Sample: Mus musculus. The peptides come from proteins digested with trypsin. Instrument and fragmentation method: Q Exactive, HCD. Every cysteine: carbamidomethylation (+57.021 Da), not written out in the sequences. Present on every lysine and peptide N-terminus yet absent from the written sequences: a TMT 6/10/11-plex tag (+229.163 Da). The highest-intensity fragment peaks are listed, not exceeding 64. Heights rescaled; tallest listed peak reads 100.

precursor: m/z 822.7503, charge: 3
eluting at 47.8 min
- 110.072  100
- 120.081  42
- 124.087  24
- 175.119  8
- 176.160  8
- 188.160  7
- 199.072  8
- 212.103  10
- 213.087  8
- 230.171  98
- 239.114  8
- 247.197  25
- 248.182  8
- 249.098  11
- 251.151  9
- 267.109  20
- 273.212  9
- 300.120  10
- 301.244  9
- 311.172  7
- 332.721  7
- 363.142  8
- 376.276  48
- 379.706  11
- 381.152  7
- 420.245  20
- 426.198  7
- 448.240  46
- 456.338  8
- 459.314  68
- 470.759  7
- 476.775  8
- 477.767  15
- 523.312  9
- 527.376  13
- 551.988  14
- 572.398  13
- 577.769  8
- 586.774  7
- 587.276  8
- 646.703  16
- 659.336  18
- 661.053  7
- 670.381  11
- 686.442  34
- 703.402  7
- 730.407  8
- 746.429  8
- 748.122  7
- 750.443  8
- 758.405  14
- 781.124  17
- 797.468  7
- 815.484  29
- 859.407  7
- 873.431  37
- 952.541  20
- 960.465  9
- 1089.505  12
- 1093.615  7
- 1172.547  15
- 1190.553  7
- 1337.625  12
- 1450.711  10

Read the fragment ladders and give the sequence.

The precursor sits at m/z 822.7503 with charge 3+, so the neutral mass is 2465.229 Da.

y ions: C-terminus first, starting mass water plus a proton (19.018):
y1 376.276: +357.258 = K(+229.16)
y2 523.312: +147.036 = M(+15.99)
y4 750.443: +227.131 = a gap that could be A + R, or L/I + N, or Q + V
Spacing between the final y ion and MH+: 1715.79 = a gap that this step does not resolve

b ions read from the N-terminal end; the starting point is a proton (1.007):
b ion 448.240: +447.233 = a gap that could be A + M(+15.99), or M + S, after taking off the terminal +229.16
b ion 659.336: +211.096 = a gap that could be N + P
b ion 758.405: +99.069 = V
b ion 873.431: +115.026 = D
b ion 960.465: +87.034 = S
b ion 1089.505: +129.040 = E
b ion 1190.553: +101.048 = T
b ion 1337.625: +147.072 = F
b ion 1450.711: +113.086 = L/I

Joining the ladders at b 1450.711 and y 750.443: 266.09 = a gap that could be E + H

From these steps alone: [gap 447.233][gap 211.096]VDSETFL[gap 266.09][gap 227.131]M[+15.9949]K. L is written for L/I.

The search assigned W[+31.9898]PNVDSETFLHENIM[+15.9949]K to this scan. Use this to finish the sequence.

Gap 447.233 -> [+229.1629]-W[+31.9898] (447.232)
Gap 211.096 -> PN (211.096)
Gap 266.09 -> HE (266.102)
Gap 227.131 -> NI (227.127)
Calculated mass 2465.230 Da; observed 2465.229 Da.

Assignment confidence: fairly confident
Annotation: [(110.072, "Imm-H"), (120.081, "Imm-F"), (230.171, "intact tag"), (311.172, "PNV internal"), (363.142, "HEN-18 internal"), (376.276, "y1"), (381.152, "HEN internal"), (420.245, "a1"), (426.198, "PNVD internal"), (448.240, "b1"), (459.314, "y2-64"), (523.312, "y2"), (572.398, "y3-64"), (659.336, "b3"), (686.442, "y4-64"), (730.407, "a4"), (750.443, "y4"), (758.405, "b4"), (815.484, "y5-64"), (873.431, "b5"), (952.541, "y6-64"), (960.465, "b6"), (1089.505, "b7"), (1172.547, "b8-18"), (1190.553, "b8"), (1337.625, "b9"), (1450.711, "b10")]